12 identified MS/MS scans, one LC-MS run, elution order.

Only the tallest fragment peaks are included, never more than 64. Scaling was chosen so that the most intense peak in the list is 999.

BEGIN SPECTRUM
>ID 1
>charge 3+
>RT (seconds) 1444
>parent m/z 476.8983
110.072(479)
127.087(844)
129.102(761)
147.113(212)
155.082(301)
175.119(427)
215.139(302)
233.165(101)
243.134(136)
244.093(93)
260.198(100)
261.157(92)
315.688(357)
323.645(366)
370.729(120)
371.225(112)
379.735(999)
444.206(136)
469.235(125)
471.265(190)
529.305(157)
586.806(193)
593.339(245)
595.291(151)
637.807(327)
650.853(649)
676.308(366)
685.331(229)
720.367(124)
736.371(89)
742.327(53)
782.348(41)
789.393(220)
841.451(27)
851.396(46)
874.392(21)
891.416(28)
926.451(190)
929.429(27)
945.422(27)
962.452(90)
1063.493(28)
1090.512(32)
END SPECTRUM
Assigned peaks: 110.072 [imm(H)], 127.087 [a2], 155.082 [b2], 175.119 [y1], 637.807 [y11²⁺], 676.308 [y6], 789.393 [y7], 926.451 [y8]
Top candidate: GPPNHHLGPMSER
Confidence: very high, 99%
Other contenders: none
Error: +0.2 ppm; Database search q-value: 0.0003

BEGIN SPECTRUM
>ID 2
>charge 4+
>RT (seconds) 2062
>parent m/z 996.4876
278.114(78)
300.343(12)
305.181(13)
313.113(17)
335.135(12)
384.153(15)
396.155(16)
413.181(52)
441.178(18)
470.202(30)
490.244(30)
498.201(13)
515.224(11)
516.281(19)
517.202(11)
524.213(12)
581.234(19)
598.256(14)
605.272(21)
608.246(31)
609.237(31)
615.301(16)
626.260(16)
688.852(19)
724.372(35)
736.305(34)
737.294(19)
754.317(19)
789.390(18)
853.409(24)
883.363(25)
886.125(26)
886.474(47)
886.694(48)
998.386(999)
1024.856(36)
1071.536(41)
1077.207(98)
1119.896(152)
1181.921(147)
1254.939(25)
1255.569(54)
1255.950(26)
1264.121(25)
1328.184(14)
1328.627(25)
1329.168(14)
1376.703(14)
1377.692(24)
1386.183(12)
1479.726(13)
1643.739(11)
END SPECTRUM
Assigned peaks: 278.114 [b3], 305.181 [y3], 384.153 [internal-YGY], 413.181 [a4], 441.178 [b4], 470.202 [a5], 498.201 [b5], 516.281 [y5], 608.246 [b6-H2O], 609.237 [b6-NH3], 626.260 [b6], 688.852 [y13²⁺], 724.372 [y14²⁺], 736.305 [b8-H2O], 737.294 [b8-NH3], 754.317 [b8], 853.409 [y16²⁺], 1077.207 [y31³⁺], 1119.896 [y33³⁺], 1254.939 [y37³⁺], 1264.121 [y24²⁺], 1328.184 [y25²⁺], 1376.703 [y13], 1479.726 [y28²⁺]
Top candidate: GYGYGQGAGTLSTDKGESLGIKHEEAPGHRPTTNPNASK
Confidence: high, 90%
Other contenders: none
Error: +0.2 ppm; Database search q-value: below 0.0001

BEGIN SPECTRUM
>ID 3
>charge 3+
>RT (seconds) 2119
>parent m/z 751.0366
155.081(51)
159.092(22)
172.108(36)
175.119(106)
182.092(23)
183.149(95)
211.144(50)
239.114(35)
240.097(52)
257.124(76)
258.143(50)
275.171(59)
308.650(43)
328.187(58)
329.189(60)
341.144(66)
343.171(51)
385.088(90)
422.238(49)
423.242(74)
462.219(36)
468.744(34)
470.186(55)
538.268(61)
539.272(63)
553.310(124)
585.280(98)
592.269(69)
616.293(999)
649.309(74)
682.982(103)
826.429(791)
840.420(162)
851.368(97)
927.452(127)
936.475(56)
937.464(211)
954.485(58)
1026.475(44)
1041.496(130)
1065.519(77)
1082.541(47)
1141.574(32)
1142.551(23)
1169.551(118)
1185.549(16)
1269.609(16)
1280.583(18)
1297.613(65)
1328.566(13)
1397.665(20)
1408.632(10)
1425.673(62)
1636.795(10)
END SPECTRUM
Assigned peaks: 155.081 [internal-PG], 183.149 [internal-PL-CO], 211.144 [internal-PL], 257.124 [internal-QQ], 258.143 [y2-H2O], 308.650 [y6²⁺], 341.144 [internal-PGGE], 343.171 [b3], 422.238 [internal-PLPGG], 462.219 [y4], 468.744 [y9-H2O²⁺], 470.186 [internal-PGGEE], 553.310 [b5], 585.280 [b11²⁺], 616.293 [y6], 649.309 [b12²⁺], 826.429 [y8], 840.420 [b8], 927.452 [b9], 936.475 [y9-H2O], 937.464 [y9-NH3], 954.485 [y9], 1041.496 [b10], 1065.519 [y10-NH3], 1082.541 [y10], 1169.551 [b11], 1269.609 [a12], 1280.583 [b12-NH3], 1297.613 [b12], 1408.632 [b13-NH3], 1425.673 [b13]
Top candidate: GREPLSEASNQQQPLPGGEEK
Confidence: very high, 99%
Other contenders: none
Error: +0.1 ppm; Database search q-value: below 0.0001

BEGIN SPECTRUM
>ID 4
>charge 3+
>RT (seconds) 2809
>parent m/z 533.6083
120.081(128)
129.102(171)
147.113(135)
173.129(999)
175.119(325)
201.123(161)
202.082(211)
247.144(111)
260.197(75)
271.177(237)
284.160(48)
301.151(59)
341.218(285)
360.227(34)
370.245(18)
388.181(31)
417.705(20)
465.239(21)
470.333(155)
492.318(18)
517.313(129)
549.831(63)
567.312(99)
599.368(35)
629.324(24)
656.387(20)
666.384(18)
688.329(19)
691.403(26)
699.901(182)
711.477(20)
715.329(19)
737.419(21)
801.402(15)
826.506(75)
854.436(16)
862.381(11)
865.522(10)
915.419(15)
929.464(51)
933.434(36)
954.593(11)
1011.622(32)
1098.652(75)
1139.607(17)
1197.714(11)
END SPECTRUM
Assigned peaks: 120.081 [imm(F)], 129.102 [y1-H2O], 147.113 [y1], 284.160 [y5²⁺], 341.218 [y3], 567.312 [y5], 666.384 [y6], 715.329 [b7], 737.419 [y7], 915.419 [b9-H2O], 933.434 [b9]
Top candidate: TDKTPDGFAVPEPPK
Confidence: high, 90%
Other contenders: none
Error: +2.7 ppm; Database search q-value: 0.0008
Probably co-isolated: SISNVSGKDIQPLIK (3+, m/z 533.64): 201.123 [b2], 260.197 [y2], 470.333 [y4], 711.477 [y6], 826.506 [y7], 954.593 [y8], 1011.622 [y9], 1098.652 [y10], 1197.714 [y11]

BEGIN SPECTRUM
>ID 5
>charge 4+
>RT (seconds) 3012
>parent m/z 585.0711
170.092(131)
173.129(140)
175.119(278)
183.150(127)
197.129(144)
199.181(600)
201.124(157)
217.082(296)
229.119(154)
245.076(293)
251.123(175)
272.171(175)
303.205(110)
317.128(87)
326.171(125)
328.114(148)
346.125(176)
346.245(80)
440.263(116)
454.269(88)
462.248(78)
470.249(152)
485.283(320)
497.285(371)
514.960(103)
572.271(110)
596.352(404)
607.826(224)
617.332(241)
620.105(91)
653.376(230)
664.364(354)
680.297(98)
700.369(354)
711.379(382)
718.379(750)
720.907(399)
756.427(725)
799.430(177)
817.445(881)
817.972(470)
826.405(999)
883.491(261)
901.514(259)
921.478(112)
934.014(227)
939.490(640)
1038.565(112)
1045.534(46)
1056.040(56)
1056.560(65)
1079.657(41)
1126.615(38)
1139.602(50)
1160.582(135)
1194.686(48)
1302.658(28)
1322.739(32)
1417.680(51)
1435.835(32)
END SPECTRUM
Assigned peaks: 199.181 [a2], 346.245 [y3], 653.376 [y11-NH3²⁺], 817.972 [y14²⁺], 883.491 [y15²⁺], 934.014 [y16²⁺], 1056.040 [y18²⁺], 1079.657 [y9], 1194.686 [y10], 1322.739 [y11], 1435.835 [y12]
Top candidate: IIDETMAQLQDLKNQHLAKK
Confidence: high, 90%
Other contenders: none
Error: +1.3 ppm; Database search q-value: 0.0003

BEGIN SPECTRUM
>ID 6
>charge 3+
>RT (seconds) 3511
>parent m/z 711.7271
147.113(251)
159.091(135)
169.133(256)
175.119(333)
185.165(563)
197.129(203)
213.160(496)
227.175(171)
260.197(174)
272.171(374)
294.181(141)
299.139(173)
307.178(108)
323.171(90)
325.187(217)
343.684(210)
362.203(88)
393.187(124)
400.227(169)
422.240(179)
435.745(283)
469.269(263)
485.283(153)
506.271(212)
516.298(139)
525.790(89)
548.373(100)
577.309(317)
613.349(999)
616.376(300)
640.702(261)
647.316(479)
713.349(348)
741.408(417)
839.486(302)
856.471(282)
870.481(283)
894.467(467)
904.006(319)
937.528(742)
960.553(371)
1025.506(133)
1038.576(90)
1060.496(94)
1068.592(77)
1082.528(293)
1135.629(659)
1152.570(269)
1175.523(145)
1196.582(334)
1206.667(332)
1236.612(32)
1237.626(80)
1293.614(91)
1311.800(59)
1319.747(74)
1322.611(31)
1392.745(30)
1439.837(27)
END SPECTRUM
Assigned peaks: 175.119 [y1], 294.181 [internal-PPV], 307.178 [y5²⁺], 323.171 [b4], 325.187 [internal-PVQ], 393.187 [internal-PASH], 422.240 [b5], 469.269 [y8²⁺], 506.271 [internal-PASHI], 516.298 [y4], 577.309 [internal-PASHIA], 613.349 [y5], 741.408 [y6], 856.471 [y16²⁺], 937.528 [y8], 1038.576 [y9], 1135.629 [y10], 1206.667 [y11], 1319.747 [y12]
Top candidate: AGPPVPASHIAPTPVQPPMIR
Confidence: very high, 99%
Other contenders: none
Error: +1.4 ppm; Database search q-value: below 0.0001

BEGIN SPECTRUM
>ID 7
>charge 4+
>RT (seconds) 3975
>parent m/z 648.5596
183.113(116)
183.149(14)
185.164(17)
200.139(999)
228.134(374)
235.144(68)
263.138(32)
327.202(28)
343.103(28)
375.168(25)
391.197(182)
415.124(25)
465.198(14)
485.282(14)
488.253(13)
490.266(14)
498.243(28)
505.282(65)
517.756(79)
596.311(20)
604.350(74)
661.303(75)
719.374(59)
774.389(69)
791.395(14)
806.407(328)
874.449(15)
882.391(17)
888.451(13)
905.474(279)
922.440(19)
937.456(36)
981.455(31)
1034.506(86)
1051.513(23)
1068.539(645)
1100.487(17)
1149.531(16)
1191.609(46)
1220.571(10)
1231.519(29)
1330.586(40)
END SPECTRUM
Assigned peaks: 200.139 [a2], 228.134 [b2], 327.202 [b3], 498.243 [y4], 517.756 [y8²⁺], 661.303 [y5], 774.389 [y6], 937.456 [y7], 1034.506 [y8], 1149.531 [y9], 1220.571 [y10]
Top candidate: NLVMFRNEGFYADPYLYHEGR
Confidence: high, 90%
Other contenders: none
Error: +1.1 ppm; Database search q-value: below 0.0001
Probably co-isolated: NIYVSDVLNMK (2+, m/z 648.34): 391.197 [b3], 490.266 [b4], 505.282 [y4], 604.350 [y5], 719.374 [y6], 791.395 [b7], 806.407 [y7], 905.474 [y8], 1068.539 [y9]

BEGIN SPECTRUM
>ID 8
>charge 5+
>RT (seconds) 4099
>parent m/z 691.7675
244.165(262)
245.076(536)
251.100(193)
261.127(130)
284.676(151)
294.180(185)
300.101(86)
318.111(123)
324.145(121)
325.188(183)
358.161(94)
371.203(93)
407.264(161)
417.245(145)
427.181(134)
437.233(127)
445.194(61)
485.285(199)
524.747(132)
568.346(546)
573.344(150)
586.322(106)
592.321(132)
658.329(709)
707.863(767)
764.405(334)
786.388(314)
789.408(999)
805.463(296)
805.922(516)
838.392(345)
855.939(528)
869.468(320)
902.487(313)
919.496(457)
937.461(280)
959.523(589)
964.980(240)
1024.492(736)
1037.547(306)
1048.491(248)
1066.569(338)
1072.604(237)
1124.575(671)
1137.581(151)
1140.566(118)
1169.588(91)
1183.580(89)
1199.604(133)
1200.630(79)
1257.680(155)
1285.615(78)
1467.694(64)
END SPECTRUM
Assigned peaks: 417.245 [y3], 524.747 [b9²⁺], 586.322 [y5-NH3], 592.321 [y11-NH3²⁺], 658.329 [b12²⁺], 707.863 [b13²⁺], 764.405 [b14²⁺], 789.408 [y7], 805.922 [b15-H2O²⁺], 902.487 [y8], 959.523 [y9], 1048.491 [b9], 1072.604 [y10], 1257.680 [y12]
Top candidate: VSHRSHNTEPGLVLTLGQGDVGQLGLGESVLER
Confidence: high, 90%
Other contenders: none
Error: +1.4 ppm; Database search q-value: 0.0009

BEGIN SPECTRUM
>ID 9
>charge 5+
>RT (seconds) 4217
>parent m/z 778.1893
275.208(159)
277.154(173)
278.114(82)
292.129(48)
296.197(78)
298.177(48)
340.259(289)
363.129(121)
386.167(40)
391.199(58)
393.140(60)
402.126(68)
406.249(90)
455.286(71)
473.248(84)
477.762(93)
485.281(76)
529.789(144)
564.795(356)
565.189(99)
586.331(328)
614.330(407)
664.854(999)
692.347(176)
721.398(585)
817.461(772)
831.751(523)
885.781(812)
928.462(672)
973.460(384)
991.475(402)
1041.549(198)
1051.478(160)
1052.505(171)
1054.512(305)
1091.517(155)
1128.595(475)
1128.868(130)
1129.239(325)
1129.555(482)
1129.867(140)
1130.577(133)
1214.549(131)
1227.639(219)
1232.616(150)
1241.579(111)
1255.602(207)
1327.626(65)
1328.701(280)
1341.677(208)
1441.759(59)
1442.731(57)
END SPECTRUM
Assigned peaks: 275.208 [y2], 277.154 [internal-LY], 278.114 [internal-YN], 292.129 [internal-QY], 340.259 [b3], 391.199 [internal-LYN], 393.140 [internal-YND], 402.126 [internal-NDGD], 406.249 [y3], 477.762 [y8²⁺], 564.795 [y10²⁺], 614.330 [y11²⁺], 664.854 [y12²⁺], 721.398 [y13²⁺], 817.461 [y7], 885.781 [y23³⁺], 928.462 [y24³⁺], 973.460 [b9-H2O], 991.475 [b9], 1041.549 [y9], 1052.505 [y28³⁺], 1128.595 [y10], 1128.868 [y30³⁺], 1227.639 [y11], 1232.616 [b11], 1328.701 [y12]
Top candidate: LILYNDGDSLQYIERDGTESYLTVSSHPNSLMKK
Confidence: high, 90%
Other contenders: none
Error: +0.2 ppm; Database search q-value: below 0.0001

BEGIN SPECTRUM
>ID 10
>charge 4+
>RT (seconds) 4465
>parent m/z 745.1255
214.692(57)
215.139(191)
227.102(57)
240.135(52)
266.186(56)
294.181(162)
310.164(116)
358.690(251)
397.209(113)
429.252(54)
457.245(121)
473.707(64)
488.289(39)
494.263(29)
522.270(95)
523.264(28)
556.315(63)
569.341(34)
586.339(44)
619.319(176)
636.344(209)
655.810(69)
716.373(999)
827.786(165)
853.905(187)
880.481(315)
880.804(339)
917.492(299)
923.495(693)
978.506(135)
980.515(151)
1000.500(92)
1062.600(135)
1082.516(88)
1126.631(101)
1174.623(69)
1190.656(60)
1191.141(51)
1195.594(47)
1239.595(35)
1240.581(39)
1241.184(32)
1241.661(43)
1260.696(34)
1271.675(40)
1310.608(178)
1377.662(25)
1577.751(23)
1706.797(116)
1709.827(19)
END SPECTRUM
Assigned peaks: 227.102 [internal-EP], 294.181 [internal-PPV], 310.164 [y5²⁺], 358.690 [y6²⁺], 397.209 [internal-PGLE], 457.245 [internal-PPVY], 494.263 [internal-PGLEP], 522.270 [y4], 556.315 [internal-PPVYV], 619.319 [y5], 636.344 [y11²⁺], 655.810 [b12²⁺], 716.373 [y6], 853.905 [b16²⁺], 978.506 [y8], 1000.500 [b19²⁺], 1174.623 [y10], 1195.594 [b11], 1271.675 [y11], 1310.608 [b12], 1577.751 [b15], 1706.797 [b16]
Top candidate: SKDPSHELGMLDPGLEPPVYVPPPSYR
Confidence: high, 90%
Other contenders: none
Error: +1.3 ppm; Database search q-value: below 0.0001

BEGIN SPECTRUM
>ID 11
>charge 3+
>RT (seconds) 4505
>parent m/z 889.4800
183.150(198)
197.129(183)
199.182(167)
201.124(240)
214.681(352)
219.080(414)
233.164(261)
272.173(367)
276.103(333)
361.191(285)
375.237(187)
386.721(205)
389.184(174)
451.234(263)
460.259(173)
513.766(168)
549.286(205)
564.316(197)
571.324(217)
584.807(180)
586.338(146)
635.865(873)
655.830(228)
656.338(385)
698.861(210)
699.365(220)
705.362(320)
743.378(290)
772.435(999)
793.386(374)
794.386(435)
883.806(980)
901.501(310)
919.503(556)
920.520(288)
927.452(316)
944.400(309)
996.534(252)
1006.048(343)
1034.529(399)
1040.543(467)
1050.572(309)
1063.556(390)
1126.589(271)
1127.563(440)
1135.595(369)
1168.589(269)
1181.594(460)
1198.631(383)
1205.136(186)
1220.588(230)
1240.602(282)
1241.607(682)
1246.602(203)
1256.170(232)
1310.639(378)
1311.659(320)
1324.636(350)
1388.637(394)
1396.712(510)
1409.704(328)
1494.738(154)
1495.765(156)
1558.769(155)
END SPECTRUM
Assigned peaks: 272.173 [y2], 513.766 [b9²⁺], 549.286 [b10²⁺], 584.807 [b11²⁺], 586.338 [y5], 635.865 [y12²⁺], 656.338 [b5], 698.861 [b13²⁺], 699.365 [b13²⁺+i], 743.378 [y7-NH3], 883.806 [parent-NH3³⁺], 927.452 [b8], 1006.048 [y20²⁺], 1126.589 [y22-NH3²⁺], 1168.589 [b11], 1396.712 [b13], 1495.765 [b14]
Top candidate: LQREEAAEVAALDVANIISSTGRPR
Confidence: high, 90%
Other contenders: none
Error: +1.3 ppm; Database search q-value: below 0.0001

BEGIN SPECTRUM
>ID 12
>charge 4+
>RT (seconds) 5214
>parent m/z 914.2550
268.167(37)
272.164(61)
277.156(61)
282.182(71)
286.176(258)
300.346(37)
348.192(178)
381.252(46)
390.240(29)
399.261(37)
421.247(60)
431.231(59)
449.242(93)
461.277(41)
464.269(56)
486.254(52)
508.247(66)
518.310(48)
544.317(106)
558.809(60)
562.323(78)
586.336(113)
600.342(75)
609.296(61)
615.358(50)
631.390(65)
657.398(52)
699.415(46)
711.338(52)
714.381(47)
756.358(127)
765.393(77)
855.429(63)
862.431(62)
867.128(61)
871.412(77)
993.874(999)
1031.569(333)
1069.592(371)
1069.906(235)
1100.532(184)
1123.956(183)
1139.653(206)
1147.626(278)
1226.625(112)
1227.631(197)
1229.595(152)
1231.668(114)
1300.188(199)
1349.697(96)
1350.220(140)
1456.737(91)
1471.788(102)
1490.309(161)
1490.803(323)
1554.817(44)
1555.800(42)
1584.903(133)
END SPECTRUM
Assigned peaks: 268.167 [b3-H2O], 277.156 [internal-YL], 282.182 [internal-LPA], 286.176 [b3], 348.192 [internal-LAY], 381.252 [internal-PAIV], 390.240 [internal-YLL], 421.247 [a4], 431.231 [b4-H2O], 449.242 [b4], 461.277 [internal-LAYL], 518.310 [internal-PAIVH], 544.317 [b5-H2O], 562.323 [b5], 631.390 [internal-PAIVHI], 657.398 [b6-H2O], 867.128 [y23³⁺], 993.874 [y27³⁺], 1031.569 [y28³⁺], 1139.653 [y11], 1231.668 [y22²⁺], 1300.188 [y23²⁺], 1349.697 [y24²⁺], 1490.309 [y27²⁺], 1490.803 [b27-H2O²⁺]
Top candidate: TLAYLLPAIVHINHQPYLERGDGPICLVLAPTR
Confidence: high, 90%
Other contenders: none
Error: -0.2 ppm; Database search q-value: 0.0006

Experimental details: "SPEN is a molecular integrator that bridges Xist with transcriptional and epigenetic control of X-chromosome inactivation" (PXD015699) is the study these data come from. Species: Mus musculus. Proteins were subjected to digestion with trypsin. Setup: Q Exactive HF-X, HCD.